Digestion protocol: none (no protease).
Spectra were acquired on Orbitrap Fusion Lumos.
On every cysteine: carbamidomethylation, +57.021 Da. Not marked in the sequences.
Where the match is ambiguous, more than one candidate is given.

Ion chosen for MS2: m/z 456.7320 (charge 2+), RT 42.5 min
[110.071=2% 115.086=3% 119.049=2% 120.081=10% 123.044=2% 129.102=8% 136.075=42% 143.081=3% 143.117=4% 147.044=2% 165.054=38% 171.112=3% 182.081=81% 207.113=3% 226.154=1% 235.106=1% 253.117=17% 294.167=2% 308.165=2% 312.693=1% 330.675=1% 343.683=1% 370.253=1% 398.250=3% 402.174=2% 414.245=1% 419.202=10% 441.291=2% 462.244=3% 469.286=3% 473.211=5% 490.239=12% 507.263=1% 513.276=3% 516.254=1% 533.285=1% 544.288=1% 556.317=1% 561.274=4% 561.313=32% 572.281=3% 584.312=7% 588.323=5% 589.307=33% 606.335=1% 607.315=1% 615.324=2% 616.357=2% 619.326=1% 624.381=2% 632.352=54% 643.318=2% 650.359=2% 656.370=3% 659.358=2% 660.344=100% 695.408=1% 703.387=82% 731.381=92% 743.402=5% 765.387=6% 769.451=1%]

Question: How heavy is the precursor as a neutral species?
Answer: (m/z − 1.00728) × 2 = 911.449 Da.

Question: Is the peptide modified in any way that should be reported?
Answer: Negative.

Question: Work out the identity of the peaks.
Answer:
b6: 660.344
b7: 731.381
a7: 703.387
y1: 182.081
a6: 632.352
imm Y: 136.075
b5: 589.307
a5: 561.313
y2: 253.117
b4: 490.239
b3: 419.202
imm F: 120.081
y7: 765.387
b4-NH3: 473.211
internal AV-CO: 143.117
internal AA: 143.081
internal AA-CO: 115.086
a4: 462.244
internal RAVA: 398.250
internal AV: 171.112
b5-NH3: 572.281
b6-NH3: 643.318
b3-NH3: 402.174
y6: 650.359
b6++: 330.675
a2: 235.106

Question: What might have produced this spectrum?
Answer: FDRAVAAY
P(correct): 0.99

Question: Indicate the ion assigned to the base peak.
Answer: The identity of the m/z 660.344 peak is b6: the first 6 residues (FDRAVA), charge 1+.

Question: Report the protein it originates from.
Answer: UDP-N-acetylglucosamine--peptide N-acetylglucosaminyltransferase 110 kDa subunit (OGT, O15294, Homo sapiens), residues 241 to 248.

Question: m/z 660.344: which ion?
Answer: Ion: b6. m/z: 660.344. Corresponds to the first 6 residues (FDRAVA), charge 1+.